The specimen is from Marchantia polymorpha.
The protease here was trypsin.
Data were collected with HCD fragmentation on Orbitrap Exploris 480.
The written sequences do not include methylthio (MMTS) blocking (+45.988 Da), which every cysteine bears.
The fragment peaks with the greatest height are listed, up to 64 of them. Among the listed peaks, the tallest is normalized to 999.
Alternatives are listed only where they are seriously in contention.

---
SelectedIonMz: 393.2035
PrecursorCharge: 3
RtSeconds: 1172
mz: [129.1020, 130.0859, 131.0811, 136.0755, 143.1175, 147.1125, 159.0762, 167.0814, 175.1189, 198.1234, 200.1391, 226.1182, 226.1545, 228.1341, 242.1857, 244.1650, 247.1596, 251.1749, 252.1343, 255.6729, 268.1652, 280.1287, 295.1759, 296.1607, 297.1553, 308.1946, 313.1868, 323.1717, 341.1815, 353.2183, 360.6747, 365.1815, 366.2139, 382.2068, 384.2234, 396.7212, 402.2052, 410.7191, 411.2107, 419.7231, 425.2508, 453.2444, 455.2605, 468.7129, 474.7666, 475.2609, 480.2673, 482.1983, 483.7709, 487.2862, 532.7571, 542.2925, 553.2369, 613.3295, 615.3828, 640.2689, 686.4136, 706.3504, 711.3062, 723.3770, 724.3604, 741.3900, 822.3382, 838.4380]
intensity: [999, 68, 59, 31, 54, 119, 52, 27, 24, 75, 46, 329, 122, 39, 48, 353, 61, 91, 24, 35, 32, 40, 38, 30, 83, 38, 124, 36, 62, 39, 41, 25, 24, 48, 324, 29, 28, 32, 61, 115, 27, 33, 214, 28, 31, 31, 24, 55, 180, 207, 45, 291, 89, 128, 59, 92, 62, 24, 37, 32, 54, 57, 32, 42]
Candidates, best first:
  LKPQASAAS(ph)PK (confidence 65%)
Precursor neutral mass: 1176.589 Da
Matched peaks: 129.10 y1-H2O, 244.17 y2, 226.12 internal PQ, 384.22 b8++, 542.29 y6-H3PO4, 455.26 y5-H3PO4, 483.77 y10-H3PO4++, 613.33 y7-H3PO4, 313.19 b6++, 226.15 y2-H2O, 147.11 y1, 419.72 y9-H3PO4++, 640.27 y6, 553.24 y5, 297.16 internal PQA, 198.12 internal PQ-CO, 130.09 y1-NH3, 131.08 internal AS-CO, 741.39 y8-H3PO4, 482.20 y4, 159.08 internal AS, 242.19 b2, 532.76 y10++, 838.44 y9-H3PO4, 228.13 y5-H3PO4++, 711.31 y7, 822.34 y8-NH3, 468.71 y9++, 425.25 internal KPQA